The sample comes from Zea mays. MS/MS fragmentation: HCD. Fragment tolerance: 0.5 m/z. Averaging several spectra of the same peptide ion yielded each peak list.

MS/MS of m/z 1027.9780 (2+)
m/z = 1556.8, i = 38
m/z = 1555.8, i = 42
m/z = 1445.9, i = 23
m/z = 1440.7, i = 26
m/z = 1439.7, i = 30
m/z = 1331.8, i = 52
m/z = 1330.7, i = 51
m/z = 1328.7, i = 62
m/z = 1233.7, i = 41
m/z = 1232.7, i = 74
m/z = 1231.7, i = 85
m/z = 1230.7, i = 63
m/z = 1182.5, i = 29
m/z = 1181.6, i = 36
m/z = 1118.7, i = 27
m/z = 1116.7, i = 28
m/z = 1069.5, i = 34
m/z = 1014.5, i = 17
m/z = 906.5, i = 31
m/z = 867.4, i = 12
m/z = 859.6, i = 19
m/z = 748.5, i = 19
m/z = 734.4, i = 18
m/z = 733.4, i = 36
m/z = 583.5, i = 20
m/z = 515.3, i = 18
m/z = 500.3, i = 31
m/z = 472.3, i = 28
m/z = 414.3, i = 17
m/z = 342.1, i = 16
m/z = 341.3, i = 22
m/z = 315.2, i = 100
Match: NASGGIVQFLYGDDGMDPAK (prob. 90%)
Theoretical neutral mass: 2053.9415 Da | Bond coverage: 5 of 19
Peak assignments:
315.2 y3
472.3 a6
500.3 b6
733.4 y7
734.4 y7 iso1
1181.6 y11
1182.5 y11 iso1
1328.7 y12
1439.7 y13-NH3
1440.7 y13-NH3 iso1
1555.8 y14
1556.8 y14 iso1